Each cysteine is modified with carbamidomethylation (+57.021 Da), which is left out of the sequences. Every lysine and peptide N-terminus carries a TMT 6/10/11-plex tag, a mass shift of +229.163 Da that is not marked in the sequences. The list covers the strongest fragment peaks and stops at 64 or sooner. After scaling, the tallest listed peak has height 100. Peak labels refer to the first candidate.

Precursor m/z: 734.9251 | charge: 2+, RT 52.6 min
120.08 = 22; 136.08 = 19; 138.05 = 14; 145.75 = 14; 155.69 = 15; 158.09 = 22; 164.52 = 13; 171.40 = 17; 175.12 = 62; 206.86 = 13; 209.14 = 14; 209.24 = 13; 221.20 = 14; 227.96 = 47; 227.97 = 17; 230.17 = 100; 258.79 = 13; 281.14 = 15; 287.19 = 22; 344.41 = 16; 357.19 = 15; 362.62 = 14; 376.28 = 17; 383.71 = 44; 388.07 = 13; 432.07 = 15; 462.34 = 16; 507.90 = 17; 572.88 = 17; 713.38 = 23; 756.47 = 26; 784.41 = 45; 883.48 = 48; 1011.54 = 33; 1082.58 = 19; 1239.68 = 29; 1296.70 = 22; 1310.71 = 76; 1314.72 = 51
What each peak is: 175.12 = y1, 756.47 = y7, 287.19 = b1, 713.38 = b5, 784.41 = b6, 883.48 = b7, 1011.54 = b8, 1082.58 = b9, 158.09 = y1-NH3, 230.17 = tag ion
Shortlist:
1. GPNNTAVQALVR 99%
Modified residues: only the fixed ones | Elemental formula: C60[13C]4H110N19[15N]O19 | Cleavages seen: 7 of 11 | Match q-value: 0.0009 | Taxon: Drosophila melanogaster | Observed mass: 1467.836 Da | Stretches of unproven order: P2-T5, L10-V11

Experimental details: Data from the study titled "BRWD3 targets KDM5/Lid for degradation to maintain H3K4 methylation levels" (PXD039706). The sample is from Drosophila melanogaster. Experimental condition: material: embryos; time: 18-24 h after egg laying; extract: anti-HA immunoprecipitation; mixed conditions: BRWD3-HA IP and Oregon-R control IP, 3 replicates each. The digestion used trypsin. Note that the data were acquired on Orbitrap Fusion with HCD fragmentation.